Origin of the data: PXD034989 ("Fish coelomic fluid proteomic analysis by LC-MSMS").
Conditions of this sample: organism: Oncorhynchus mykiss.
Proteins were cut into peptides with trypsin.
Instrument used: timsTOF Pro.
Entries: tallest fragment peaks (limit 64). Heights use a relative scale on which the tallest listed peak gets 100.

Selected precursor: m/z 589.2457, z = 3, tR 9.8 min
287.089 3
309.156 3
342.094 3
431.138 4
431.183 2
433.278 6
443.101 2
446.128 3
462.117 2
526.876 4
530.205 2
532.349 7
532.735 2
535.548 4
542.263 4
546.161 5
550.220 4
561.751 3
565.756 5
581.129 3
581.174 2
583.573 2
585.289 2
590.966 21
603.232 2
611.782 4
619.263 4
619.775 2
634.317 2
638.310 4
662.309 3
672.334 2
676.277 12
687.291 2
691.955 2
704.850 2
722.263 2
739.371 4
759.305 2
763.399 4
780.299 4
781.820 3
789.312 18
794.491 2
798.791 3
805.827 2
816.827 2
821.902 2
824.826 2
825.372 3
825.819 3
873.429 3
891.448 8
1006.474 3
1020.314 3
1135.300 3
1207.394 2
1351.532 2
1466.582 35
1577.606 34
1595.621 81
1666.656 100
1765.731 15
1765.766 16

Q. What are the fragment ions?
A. y15+ 1666.656; y14+ 1595.621; y13+ 1466.582; y14-H2O+ 1577.606; y14-H2O++ 789.312; precursor+ 1765.731; y12++ 676.277; y8+ 891.448; y5+ 532.349; y4+ 433.278; y9+ 1006.474; y8-H2O+ 873.429; y15-H2O++ 824.826; precursor-NH3+++ 583.573; y12+ 1351.532; b5+ 530.205

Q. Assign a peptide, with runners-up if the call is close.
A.
#1 VAEDDDDDEDDVGTKK, probability 0.99

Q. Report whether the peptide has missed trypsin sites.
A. 1 missed: after K15.

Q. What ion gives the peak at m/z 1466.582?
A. At m/z 1466.582: y13+, corresponding to the last 13 residues (DDDDDEDDVGTKK), charge 1+.

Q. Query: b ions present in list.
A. b5.